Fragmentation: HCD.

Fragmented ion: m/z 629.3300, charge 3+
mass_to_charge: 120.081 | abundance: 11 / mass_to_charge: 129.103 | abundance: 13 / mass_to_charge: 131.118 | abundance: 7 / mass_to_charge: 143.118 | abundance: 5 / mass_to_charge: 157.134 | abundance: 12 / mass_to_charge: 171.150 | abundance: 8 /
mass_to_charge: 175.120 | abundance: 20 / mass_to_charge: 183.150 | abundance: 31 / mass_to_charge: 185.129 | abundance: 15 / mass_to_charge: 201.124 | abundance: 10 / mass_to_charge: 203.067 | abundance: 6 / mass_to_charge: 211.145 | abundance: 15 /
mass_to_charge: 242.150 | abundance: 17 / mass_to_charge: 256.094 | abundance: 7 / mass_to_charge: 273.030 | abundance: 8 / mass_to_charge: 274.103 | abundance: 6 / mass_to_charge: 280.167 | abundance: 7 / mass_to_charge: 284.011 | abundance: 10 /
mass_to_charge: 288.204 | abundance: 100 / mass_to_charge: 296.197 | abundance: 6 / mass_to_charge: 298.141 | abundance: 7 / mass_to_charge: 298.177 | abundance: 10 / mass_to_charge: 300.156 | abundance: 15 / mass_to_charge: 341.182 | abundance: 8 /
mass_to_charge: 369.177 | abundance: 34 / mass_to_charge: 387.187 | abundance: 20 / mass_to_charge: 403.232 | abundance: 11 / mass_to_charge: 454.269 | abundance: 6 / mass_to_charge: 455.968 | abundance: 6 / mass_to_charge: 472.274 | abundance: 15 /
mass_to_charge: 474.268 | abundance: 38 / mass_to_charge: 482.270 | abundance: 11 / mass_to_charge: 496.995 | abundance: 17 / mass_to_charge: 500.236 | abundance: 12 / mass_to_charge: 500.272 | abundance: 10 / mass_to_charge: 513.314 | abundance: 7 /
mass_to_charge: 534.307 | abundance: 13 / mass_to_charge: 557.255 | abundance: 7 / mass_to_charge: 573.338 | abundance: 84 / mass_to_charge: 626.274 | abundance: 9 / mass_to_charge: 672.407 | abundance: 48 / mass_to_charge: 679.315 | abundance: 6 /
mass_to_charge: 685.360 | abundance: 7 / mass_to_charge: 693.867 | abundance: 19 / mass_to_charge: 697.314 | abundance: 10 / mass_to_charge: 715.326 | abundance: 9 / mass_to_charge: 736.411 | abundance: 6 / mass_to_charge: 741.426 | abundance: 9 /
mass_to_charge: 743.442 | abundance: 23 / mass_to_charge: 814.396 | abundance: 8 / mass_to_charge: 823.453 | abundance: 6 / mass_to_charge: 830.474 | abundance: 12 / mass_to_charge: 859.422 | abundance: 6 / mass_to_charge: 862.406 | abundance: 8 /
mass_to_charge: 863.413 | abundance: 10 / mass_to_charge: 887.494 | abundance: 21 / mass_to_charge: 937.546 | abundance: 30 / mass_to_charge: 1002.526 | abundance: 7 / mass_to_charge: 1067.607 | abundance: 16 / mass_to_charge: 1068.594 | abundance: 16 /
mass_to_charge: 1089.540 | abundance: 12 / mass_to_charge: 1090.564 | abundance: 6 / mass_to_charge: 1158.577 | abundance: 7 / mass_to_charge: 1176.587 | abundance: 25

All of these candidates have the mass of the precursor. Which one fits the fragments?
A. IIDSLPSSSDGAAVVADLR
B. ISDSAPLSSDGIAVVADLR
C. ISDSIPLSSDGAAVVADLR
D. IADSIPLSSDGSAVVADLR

D: IADSIPLSSDGSAVVADLR.

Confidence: strong
Assigned peaks: y2 = 288.204, y5 = 573.338, y6 = 672.407, y4 = 474.268, b4-18 = 369.177, IP-28 internal = 183.150, y12 = 1176.587, y7 = 743.442, y9 = 887.494, y1 = 175.120, b4 = 387.187, y14^2+ = 693.867, b2 = 185.129, IP internal = 211.145, b3 = 300.156, PLSSD internal = 500.236, y8 = 830.474, a2 = 157.134, y3 = 403.232, SI internal = 201.124, SIP internal = 298.177, b5 = 500.272, y14-17^2+ = 685.360, ADS-18 internal = 256.094, SIP-18 internal = 280.167, y12-18 = 1158.577, y10 = 1002.526, PLSSDG internal = 557.255, ADS internal = 274.103, DS internal = 203.067